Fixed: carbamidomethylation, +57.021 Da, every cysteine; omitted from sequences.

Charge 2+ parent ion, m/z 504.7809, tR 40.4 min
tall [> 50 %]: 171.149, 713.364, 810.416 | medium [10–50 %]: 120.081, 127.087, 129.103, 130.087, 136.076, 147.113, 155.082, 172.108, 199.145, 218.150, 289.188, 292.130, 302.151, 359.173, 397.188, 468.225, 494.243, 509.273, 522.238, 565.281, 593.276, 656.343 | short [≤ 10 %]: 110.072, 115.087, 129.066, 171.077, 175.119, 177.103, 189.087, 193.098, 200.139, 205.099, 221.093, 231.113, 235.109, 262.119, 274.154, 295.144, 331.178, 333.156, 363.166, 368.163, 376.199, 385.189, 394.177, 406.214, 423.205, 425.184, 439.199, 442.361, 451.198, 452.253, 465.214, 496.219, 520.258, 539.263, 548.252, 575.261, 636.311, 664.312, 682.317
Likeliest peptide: VVPGFGYAAK
Confidence: 99%
Competing matches: none in contention
Modifications: none; Formula: C49H73N11O12; Calculated mass: 1007.5440 Da; Mass error: +3.2 ppm; Explained intensity: 79%; Backbone bonds with an ion: 8 of 9; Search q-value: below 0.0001; Observed mass: 1007.547 Da; Residues the ladder does not order: none
Labelled peaks: 171.149 = a2 | 713.364 = y7 | 810.416 = y8 | 155.082 = int. PG | 129.103 = y1-H2O | 120.081 = immonium F | 147.113 = y1 | 130.087 = y1-NH3 | 136.076 = immonium Y | 656.343 = y6 | 509.273 = y5 | 218.150 = y2 | 289.188 = y3 | 522.238 = int. PGFGY | 359.173 = int. PGFG | 127.087 = int. PG-CO | 292.130 = int. GYA | 593.276 = int. PGFGYA | 199.145 = b2 | 302.151 = int. PGF | 262.119 = int. GFG | 221.093 = int. GY | 452.253 = y4 | 368.163 = int. FGY | 205.099 = int. GF | 193.098 = int. GY-CO | 363.166 = int. GYAA | 200.139 = y2-H2O | 177.103 = int. GF-CO | 235.109 = int. YA | 425.184 = int. GFGY | 439.199 = int. FGYA

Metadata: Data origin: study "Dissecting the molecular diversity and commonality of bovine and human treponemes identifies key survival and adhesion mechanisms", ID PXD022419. Protease for the digest: trypsin. Analysis was carried out on Q Exactive.